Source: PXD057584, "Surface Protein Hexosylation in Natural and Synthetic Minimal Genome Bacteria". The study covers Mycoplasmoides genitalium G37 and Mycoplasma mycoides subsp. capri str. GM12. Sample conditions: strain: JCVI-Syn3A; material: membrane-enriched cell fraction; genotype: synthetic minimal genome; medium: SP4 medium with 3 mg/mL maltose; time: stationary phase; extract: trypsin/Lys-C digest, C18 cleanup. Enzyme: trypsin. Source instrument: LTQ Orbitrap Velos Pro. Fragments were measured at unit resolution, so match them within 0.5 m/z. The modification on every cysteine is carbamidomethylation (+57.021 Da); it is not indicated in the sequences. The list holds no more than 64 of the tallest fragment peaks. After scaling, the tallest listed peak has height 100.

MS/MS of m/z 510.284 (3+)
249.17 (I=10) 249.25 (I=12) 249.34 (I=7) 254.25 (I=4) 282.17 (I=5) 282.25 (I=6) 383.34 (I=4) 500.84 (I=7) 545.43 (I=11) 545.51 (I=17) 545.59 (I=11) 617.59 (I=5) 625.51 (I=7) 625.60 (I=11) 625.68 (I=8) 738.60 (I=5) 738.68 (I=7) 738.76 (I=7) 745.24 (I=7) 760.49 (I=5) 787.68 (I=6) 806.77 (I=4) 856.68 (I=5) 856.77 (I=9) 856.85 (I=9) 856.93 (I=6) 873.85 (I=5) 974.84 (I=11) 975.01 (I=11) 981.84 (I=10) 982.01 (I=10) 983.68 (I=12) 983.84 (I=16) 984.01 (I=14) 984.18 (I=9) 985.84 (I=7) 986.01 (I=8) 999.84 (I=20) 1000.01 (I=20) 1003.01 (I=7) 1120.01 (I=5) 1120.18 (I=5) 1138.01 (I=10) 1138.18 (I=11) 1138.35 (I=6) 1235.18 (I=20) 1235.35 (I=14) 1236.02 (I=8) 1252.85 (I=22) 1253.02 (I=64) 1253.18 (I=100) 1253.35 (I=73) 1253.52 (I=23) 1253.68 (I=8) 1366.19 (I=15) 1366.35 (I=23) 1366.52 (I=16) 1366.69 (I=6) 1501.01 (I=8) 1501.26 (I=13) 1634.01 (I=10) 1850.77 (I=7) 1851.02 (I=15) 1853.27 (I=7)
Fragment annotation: 545.51 -> y5; 1138.01 -> y10; 1253.18 -> y11 +D; 1366.19 -> y12 +I; 856.77 -> b7; 983.84 -> y9-NH3; 1120.01 -> y10-H2O; 249.34 -> a2
Matches:
- YIDHTLLKPEATK, probability 0.90
Modifications: none | Elemental formula: C70H113N17O21 | Theoretical neutral mass: 1527.8297 Da | Explained intensity: 21% | Source protein: Deoxyribose-phosphate aldolase (deoC, Q6MSE7)